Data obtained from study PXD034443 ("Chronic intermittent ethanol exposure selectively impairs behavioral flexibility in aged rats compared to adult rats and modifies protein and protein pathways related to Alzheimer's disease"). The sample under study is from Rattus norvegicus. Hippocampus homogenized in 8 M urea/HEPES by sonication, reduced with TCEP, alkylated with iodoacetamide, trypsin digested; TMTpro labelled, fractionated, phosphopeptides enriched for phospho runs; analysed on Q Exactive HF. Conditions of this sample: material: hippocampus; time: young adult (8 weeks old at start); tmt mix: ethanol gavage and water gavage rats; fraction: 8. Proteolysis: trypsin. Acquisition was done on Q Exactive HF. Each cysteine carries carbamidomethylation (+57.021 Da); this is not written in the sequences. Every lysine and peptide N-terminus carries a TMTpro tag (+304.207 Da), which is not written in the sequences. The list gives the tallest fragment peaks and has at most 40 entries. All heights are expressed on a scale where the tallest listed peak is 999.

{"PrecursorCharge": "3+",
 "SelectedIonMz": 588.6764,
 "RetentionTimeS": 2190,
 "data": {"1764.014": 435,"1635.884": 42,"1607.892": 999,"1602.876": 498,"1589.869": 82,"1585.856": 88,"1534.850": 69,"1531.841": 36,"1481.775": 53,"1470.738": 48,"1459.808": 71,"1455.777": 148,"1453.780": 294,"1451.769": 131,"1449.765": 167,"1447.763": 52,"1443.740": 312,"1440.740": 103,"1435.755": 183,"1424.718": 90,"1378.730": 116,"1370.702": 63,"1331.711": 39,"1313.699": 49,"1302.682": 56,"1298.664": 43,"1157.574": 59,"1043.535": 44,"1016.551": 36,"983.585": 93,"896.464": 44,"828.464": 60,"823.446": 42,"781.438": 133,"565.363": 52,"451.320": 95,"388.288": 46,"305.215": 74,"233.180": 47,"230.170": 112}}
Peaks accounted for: [(451.320, "y1 +K"), (565.363, "y2 +N"), (781.438, "y4 +SE"), (896.464, "y5 +D"), (983.585, "b3 +MKD"), (1313.699, "b6 +SEN"), (1764.014, "prec"), (305.215, "intact tag")]
Best match: MKDSENK
ID confidence: 90%
Modified residues: only the fixed ones
Monoisotopic mass: 1763.0069 Da
Precursor error: +0.3 ppm
Matched intensity: 19%
Protein match: Auxilin (Dnajc6, A0A0G2JY26)
Protein positions: 26-32
Taxon: Rattus norvegicus
Residues whose order the peaks leave open: M1-K2, S4-E5